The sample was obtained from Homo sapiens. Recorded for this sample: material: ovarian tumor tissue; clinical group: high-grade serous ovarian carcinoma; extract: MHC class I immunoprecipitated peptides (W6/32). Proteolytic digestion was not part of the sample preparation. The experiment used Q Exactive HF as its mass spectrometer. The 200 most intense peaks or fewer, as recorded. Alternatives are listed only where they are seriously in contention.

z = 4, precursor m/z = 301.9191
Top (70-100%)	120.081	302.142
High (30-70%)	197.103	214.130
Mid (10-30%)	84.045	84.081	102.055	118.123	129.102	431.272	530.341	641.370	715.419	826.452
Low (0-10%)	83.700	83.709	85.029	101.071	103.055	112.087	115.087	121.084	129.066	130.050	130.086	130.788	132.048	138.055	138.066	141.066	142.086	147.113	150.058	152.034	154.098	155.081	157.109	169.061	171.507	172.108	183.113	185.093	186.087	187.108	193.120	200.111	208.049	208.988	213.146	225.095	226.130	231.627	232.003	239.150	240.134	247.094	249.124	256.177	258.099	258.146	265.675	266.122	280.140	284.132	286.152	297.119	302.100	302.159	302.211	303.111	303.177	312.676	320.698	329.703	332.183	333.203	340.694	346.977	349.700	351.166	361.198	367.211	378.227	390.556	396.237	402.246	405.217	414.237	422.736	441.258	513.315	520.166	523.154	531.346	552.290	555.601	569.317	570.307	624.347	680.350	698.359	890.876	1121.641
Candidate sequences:
1) GRFEGQVRQK: 0.99
Matched intensity: 57%
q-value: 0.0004
Residues whose order the peaks leave open: G1-R2, R8-Q9
Fragment ions: 84.05 is imm E-H2O; 84.08 is imm K-NH3; 101.07 is imm Q; 102.06 is imm E; 112.09 is imm R-NH3; 120.08 is imm F; 121.08 is imm F isotope; 129.10 is y1-H2O; 130.09 is y1-NH3; 147.11 is y1; 186.09 is int. GQ; 197.10 is b2-NH3; 214.13 is b2; 256.18 is int. VR; 258.15 is y2-NH3; 265.68 is y4^2; 329.70 is y5^2; 333.20 is a3; 349.70 is y6-NH3^2; 361.20 is b3; 422.74 is y7^2; 431.27 is y3; 441.26 is int. GQVR; 513.32 is y4-NH3; 530.34 is y4; 531.35 is y4 isotope; 641.37 is y5-NH3; 715.42 is y6; 826.45 is y7-H2O